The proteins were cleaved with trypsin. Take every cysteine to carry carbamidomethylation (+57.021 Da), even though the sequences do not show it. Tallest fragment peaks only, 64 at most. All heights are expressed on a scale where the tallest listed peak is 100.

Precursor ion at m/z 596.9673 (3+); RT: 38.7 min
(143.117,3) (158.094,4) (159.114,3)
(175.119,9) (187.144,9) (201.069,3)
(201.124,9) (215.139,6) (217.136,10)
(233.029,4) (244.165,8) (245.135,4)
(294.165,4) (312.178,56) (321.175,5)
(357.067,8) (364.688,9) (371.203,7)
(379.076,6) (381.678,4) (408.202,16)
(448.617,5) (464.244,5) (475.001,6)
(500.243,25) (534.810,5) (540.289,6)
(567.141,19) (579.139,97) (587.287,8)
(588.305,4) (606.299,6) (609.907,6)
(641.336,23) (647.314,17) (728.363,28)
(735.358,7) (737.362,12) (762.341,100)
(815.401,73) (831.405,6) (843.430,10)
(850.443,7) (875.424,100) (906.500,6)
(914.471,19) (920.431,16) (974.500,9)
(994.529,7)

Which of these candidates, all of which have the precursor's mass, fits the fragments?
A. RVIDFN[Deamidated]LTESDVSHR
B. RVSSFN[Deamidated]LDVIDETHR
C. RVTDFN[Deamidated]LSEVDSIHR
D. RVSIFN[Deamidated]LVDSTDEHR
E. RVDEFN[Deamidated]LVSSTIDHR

Select E (RVDEFN[Deamidated]LVSSTIDHR).

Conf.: 0.99
Fragment annotation:
158.094 → y1-NH3
175.119 → y1
187.144 → internal-TI-CO
215.139 → internal-TI
294.165 → y2-H2O
312.178 → y2
321.175 → y5++
364.688 → y6++
371.203 → b3
381.678 → b6++
408.202 → y7++
500.243 → b4
540.289 → y4
641.336 → y5
647.314 → b5
728.363 → y6
762.341 → b6
815.401 → y7
875.424 → b7
914.471 → y8
974.500 → b8